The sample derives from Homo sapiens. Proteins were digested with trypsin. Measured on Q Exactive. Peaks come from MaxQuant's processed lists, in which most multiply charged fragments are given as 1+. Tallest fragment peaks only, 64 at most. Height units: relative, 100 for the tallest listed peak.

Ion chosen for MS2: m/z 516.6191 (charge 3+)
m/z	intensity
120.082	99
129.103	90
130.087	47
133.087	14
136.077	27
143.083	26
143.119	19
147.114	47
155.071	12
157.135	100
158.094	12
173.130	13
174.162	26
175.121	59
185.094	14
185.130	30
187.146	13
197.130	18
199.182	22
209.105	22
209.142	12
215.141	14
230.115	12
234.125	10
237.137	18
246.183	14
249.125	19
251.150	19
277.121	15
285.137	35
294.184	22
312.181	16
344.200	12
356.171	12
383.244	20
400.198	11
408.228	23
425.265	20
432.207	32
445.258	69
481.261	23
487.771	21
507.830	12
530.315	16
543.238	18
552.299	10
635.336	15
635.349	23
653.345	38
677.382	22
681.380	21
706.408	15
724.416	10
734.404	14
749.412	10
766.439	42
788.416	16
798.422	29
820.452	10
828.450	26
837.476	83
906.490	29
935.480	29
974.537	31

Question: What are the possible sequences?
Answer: ALEFLHANQVIHR
How sure: almost certain, 99%

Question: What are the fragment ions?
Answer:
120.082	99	immonium F
129.103	90	n/a
130.087	47	n/a
133.087	14	n/a
136.077	27	n/a
143.083	26	n/a
143.119	19	n/a
147.114	47	n/a
155.071	12	n/a
157.135	100	a2
158.094	12	y1-17
173.130	13	n/a
174.162	26	n/a
175.121	59	y1
185.094	14	n/a
185.130	30	b2
187.146	13	n/a
197.130	18	n/a
199.182	22	n/a
209.105	22	n/a
209.142	12	n/a
215.141	14	n/a
230.115	12	n/a
234.125	10	n/a
237.137	18	n/a
246.183	14	n/a
249.125	19	n/a
251.150	19	n/a
277.121	15	n/a
285.137	35	n/a
294.184	22	n/a
312.181	16	y2
344.200	12	n/a
356.171	12	n/a
383.244	20	n/a
400.198	11	n/a
408.228	23	n/a
425.265	20	y3
432.207	32	n/a
445.258	69	n/a
481.261	23	n/a
487.771	21	y8^2
507.830	12	n/a
530.315	16	n/a
543.238	18	n/a
552.299	10	n/a
635.336	15	n/a
635.349	23	n/a
653.345	38	n/a
677.382	22	n/a
681.380	21	n/a
706.408	15	n/a
724.416	10	n/a
734.404	14	n/a
749.412	10	y6-17
766.439	42	y6
788.416	16	n/a
798.422	29	n/a
820.452	10	y7-17
828.450	26	n/a
837.476	83	y7
906.490	29	n/a
935.480	29	n/a
974.537	31	y8

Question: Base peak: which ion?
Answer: At m/z 157.135: a2, corresponding to the first 2 residues (AL), charge 1+, minus CO.

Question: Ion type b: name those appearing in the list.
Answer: b2.

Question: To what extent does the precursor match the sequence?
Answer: We calculate m/z 516.6196, so the error is -0.9 ppm.

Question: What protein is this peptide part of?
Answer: Serine/threonine-protein kinase PAK 2 (PAK2, Q13177), residues 355 to 367.